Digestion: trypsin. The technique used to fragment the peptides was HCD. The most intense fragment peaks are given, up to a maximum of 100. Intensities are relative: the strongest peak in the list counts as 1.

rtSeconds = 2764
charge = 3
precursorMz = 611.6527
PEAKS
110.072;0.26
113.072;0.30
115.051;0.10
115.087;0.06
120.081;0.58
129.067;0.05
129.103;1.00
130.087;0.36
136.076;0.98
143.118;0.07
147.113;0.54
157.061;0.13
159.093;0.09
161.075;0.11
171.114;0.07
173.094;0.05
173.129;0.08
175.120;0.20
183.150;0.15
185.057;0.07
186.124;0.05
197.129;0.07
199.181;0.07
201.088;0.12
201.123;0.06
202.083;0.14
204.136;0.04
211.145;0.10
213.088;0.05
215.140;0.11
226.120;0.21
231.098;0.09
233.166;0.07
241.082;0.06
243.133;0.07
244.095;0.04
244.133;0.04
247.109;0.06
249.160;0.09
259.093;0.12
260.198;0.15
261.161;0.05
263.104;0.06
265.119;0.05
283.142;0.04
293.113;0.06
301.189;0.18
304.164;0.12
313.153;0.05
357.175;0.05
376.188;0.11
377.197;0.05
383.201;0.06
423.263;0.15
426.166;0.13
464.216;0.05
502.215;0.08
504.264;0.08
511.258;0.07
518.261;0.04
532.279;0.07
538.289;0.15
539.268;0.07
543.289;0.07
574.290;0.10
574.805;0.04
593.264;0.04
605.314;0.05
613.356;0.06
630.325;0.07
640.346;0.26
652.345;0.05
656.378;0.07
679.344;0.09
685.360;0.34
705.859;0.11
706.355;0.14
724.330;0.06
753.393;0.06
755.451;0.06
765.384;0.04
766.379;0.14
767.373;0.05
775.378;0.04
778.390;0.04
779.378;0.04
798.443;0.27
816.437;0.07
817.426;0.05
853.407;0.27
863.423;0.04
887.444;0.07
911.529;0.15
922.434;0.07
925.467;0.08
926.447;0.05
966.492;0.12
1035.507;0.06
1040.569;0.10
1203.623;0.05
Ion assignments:
147.11  y(1) +K
260.20  y(2) +I
423.26  y(3) +Y
538.29  y(4) +D
685.36  y(5) +F
798.44  y(6) +L
911.53  y(7) +L
1040.57  y(8) +E
1203.62  y(9) +Y
816.44  y(13)++
202.08  b(2) +SN
630.33  b(6)
922.43  b(8) +YE
1035.51  b(9) +L
518.26  b(9)++
574.81  b(10)++ +L
705.86  b(12)++ +FD
129.10  y(1)-H2O
130.09  y(1)-NH3
185.06  b(2)-NH3
313.15  b(3)-NH3
775.38  b(7)-H2O
376.19  internal LFD
426.17  internal FDY
464.22  internal GDKY
120.08  immonium F
136.08  immonium Y
706.36  b(12)++ M+1
Candidate peptides:
1) SNKGDKYELLFDYIK (prob. 99%)
Chemical formula: C85H129N19O26
Precursor mass error: +0.4 ppm
Share of listed intensity explained: 49%
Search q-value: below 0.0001
Neutral mass: 1831.936 Da